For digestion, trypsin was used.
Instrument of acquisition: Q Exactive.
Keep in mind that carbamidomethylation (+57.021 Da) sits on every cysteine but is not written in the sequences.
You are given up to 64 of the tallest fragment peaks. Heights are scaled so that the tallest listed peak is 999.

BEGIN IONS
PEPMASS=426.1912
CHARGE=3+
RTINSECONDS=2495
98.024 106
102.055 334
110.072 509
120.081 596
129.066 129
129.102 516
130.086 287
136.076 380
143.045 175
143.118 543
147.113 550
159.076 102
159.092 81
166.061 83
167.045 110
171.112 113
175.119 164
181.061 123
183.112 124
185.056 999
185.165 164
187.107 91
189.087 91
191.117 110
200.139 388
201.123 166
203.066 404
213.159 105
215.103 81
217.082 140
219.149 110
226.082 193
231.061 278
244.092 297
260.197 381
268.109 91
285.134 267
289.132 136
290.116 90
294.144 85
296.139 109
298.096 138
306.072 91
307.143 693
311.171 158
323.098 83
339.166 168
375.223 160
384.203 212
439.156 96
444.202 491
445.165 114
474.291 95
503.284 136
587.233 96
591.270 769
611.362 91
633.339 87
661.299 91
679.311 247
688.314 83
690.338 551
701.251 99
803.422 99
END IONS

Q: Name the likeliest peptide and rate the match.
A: DDENIVFHCK (99%)

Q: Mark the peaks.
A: 591.270 y4 | 307.143 y2 | 120.081 immonium F | 690.338 y5 | 147.113 y1 | 129.102 y1-H2O | 110.072 immonium H | 444.202 y3 | 203.066 a2 | 102.055 immonium E | 130.086 y1-NH3 | 231.061 b2 | 384.203 int(VFH) | 289.132 y2-H2O | 445.165 int(FHC) | 296.139 y4++ | 803.422 y6 | 587.233 b5 | 290.116 y2-NH3

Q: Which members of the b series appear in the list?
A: b2 and b5.

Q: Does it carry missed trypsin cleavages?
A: No.

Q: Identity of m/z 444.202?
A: m/z 444.202: y3, the last 3 residues (HCK), charge 1+.